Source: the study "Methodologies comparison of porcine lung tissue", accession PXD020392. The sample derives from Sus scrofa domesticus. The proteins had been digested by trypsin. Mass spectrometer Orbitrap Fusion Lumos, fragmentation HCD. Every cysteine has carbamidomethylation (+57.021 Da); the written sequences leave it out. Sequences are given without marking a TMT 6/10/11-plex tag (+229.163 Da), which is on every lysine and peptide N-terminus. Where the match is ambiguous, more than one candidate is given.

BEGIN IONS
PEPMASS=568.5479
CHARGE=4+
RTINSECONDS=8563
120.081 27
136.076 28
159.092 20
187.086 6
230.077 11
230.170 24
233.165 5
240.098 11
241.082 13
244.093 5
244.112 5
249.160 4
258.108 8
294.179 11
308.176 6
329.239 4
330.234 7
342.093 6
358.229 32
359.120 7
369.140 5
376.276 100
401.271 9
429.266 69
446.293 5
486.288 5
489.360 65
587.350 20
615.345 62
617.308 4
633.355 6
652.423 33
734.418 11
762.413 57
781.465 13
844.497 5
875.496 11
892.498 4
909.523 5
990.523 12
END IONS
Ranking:
  QAWFIDNEEQEYIK	99%
Modified residues: only the fixed ones; Chemical formula: C99[13C]8H157N21[15N]2O31; Theoretical neutral mass: 2270.1625 Da; Error: +0.0 ppm; Intensity explained: 88%; Bond coverage: 11 of 13; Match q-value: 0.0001; Order not fixed by the main ion series: N7-E9
Labelled peaks:
120.081	immonium F
136.076	immonium Y
159.092	immonium W
230.077	int DN
230.170	tag ion
240.098	int EQ-H2O
244.093	int NE
258.108	int EQ
330.234	a1
358.229	b1
359.120	int DNE
376.276	y1
401.271	a2
429.266	b2
489.360	y2
587.350	a3
615.345	b3
652.423	y3
734.418	a4
762.413	b4
781.465	y4
875.496	b5
892.498	y5-NH3
909.523	y5
990.523	b6